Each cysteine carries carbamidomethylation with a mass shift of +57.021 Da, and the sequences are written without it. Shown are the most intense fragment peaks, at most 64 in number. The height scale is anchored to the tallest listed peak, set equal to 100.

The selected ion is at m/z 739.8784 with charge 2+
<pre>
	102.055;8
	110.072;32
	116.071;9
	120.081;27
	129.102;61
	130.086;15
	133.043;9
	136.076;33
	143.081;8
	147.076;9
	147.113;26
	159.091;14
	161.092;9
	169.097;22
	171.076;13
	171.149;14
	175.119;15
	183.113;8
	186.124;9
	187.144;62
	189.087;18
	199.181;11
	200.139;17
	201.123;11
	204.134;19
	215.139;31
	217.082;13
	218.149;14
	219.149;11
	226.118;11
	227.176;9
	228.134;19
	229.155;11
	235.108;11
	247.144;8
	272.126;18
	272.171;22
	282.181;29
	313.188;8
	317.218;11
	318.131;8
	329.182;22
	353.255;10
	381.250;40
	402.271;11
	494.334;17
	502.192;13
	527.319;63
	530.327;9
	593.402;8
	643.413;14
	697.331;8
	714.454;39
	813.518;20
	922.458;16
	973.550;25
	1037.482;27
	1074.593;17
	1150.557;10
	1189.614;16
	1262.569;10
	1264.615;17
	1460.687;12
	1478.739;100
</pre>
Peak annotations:
147.113 → y1 +K
218.149 → y2 +A
402.271 → y4 +AL
530.327 → y5 +Q
643.413 → y6 +L
714.454 → y7 +A
813.518 → y8 +V
973.550 → y9 +C
1074.593 → y10 +T
1189.614 → y11 +D
189.087 → b2 +ST
129.102 → y1-H2O
130.086 → y1-NH3
200.139 → y2-H2O
201.123 → y2-NH3
171.076 → b2-H2O
272.126 → b3-H2O
161.092 → a2
313.188 → internal ALQ
318.131 → internal TTD
133.043 → imm C(cam)
Best match: STTDTCVALQALAK, 99%
PTMs: only the fixed ones
Calculated mass: 1477.7446 Da
Mass error: -1.6 ppm
Share of listed intensity explained: 31%
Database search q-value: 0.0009
Taxon: Nematostella vectensis
Neutral mass: 1477.742 Da
Order not shown by the fragments: S1-T2, A11-L12

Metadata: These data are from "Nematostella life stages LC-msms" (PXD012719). In terms of species, the sample is from Nematostella vectensis. The sample was digested using trypsin. Mass spectrometer used: Q Exactive. Fragments with a clear isotope pattern were recalculated as singly charged ions.